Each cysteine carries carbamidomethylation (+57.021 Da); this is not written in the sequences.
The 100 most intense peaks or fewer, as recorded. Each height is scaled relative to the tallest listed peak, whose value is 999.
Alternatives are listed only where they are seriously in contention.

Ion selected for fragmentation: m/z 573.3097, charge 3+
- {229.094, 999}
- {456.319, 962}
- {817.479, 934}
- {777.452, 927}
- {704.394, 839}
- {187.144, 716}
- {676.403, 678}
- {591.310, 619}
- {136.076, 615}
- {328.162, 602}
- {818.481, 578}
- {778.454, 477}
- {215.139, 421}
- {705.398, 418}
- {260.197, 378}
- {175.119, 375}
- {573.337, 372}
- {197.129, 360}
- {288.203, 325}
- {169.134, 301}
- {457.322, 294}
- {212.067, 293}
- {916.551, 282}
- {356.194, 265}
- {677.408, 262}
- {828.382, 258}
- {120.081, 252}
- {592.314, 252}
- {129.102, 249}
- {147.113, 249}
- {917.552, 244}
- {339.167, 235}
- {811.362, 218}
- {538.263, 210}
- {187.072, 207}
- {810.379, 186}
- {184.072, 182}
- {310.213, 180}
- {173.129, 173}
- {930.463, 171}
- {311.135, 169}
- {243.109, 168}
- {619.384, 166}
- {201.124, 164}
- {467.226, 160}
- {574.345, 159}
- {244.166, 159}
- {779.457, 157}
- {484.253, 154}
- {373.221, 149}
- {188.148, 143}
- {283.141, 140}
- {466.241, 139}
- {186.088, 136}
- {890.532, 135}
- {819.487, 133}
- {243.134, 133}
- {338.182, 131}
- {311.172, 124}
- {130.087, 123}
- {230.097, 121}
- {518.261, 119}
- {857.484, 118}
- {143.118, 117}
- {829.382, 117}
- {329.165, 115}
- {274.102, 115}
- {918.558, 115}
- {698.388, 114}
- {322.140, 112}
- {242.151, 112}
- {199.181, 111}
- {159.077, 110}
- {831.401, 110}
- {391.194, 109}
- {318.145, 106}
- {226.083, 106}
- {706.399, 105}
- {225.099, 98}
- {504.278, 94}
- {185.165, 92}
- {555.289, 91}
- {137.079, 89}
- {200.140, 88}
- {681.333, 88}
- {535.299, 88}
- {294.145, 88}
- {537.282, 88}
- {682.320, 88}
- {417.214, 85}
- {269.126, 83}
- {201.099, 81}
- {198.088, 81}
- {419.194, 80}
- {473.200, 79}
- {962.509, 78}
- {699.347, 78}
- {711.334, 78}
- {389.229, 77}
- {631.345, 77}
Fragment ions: 456.319 y4 | 777.452 y7 | 676.403 y6 | 136.076 imm Y | 778.454 y7 13C | 260.197 y2 | 457.322 y4 13C | 356.194 b3 | 677.408 y6 13C | 828.382 b8 | 129.102 y1-H2O | 147.113 y1 | 339.167 b3-NH3 | 811.362 b8-NH3 | 538.263 b5-NH3 | 810.379 b8-H2O | 310.213 int PVL | 243.109 b2 | 619.384 y5 | 467.226 b4-NH3 | 779.457 y7 13C2 | 484.253 b4 | 466.241 b4-H2O | 890.532 y8 | 338.182 b3-H2O | 130.087 y1-NH3 | 829.382 b8 13C | 274.102 int SGE | 322.140 int TGY | 318.145 int GYP | 226.083 b2-NH3 | 225.099 b2-H2O | 555.289 b5 | 137.079 imm Y 13C | 681.333 b7-H2O | 537.282 b5-H2O | 682.320 b7-NH3 | 417.214 int GYPV | 419.194 int TGYP | 699.347 b7 | 389.229 y7(2+)
Best hit: QNLQASGEITGYPVLK
Confidence: very strong
Error: +1.5 ppm; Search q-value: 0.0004; Observed mass: 1716.907 Da

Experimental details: Peptides were produced with trypsin as the protease. The spectra were recorded with HCD fragmentation.